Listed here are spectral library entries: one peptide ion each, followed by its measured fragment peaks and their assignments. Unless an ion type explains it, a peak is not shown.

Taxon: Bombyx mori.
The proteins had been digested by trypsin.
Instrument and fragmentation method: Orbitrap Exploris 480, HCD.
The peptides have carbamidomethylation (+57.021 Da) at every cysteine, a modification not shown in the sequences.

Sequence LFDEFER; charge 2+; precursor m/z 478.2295
102.055(20) [immonium E]
112.087(4) [immonium R-NH3]
120.081(100) [immonium F]
158.093(7) [y1-NH3]
175.119(28) [y1]
233.166(19) [a2]
261.160(13) [b2]
580.276(9) [y4]
695.300(21) [y5]
824.363(7) [y6-H2O]
842.371(12) [y6]
Estimated confidence: fairly confident

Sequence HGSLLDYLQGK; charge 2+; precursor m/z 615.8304
129.103(100) [y1-H2O]
130.086(53) [y1-NH3]
136.076(99) [immonium Y]
147.113(83) [y1]
167.095(21) [a2]
186.125(18) [y2-H2O]
195.089(92) [b2]
204.135(74) [y2]
282.121(20) [b3]
314.184(27) [y3-H2O]
315.166(46) [y3-NH3]
332.194(32) [y3]
395.205(17) [b4]
445.282(15) [y4]
508.293(15) [b5]
606.829(17) [p-H2O++]
608.343(25) [y5]
623.316(67) [b6]
723.372(20) [y6]
758.387(19) [a7]
786.381(68) [b7]
836.445(20) [y7]
899.464(35) [b8]
1027.518(15) [b9]
1036.564(16) [y9]
1093.591(38) [y10]
Estimated confidence: confident